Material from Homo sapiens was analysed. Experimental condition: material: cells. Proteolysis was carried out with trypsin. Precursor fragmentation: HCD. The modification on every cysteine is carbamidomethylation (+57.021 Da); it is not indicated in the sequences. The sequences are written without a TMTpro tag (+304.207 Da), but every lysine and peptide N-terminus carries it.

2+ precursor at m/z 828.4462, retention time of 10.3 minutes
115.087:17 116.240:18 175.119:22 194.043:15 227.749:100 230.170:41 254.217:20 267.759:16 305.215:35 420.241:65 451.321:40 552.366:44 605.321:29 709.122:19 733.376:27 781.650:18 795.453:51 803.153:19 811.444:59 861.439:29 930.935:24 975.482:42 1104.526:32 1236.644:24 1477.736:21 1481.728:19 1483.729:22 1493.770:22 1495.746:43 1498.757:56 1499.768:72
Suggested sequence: DGQQQNETK
Estimated confidence: 99%
Competing matches: none
Modified residues: only the fixed ones
Elemental formula: C56[13C]14H116N16[15N]4O25
Calculated mass: 1654.8772 Da
Share of listed intensity explained: 39%
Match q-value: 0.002
Source protein: MAP7 domain-containing protein 3 (MAP7D3, Q8IWC1)
Neutral mass: 1654.878 Da
Fragment matches: 420.241 is b1 | 795.453 is y4 | 552.366 is y2 | 975.482 is b6 | 451.321 is y1 | 305.215 is intact tag | 1104.526 is b7 | 861.439 is b5 | 605.321 is b3 | 733.376 is b4 | 1236.644 is y8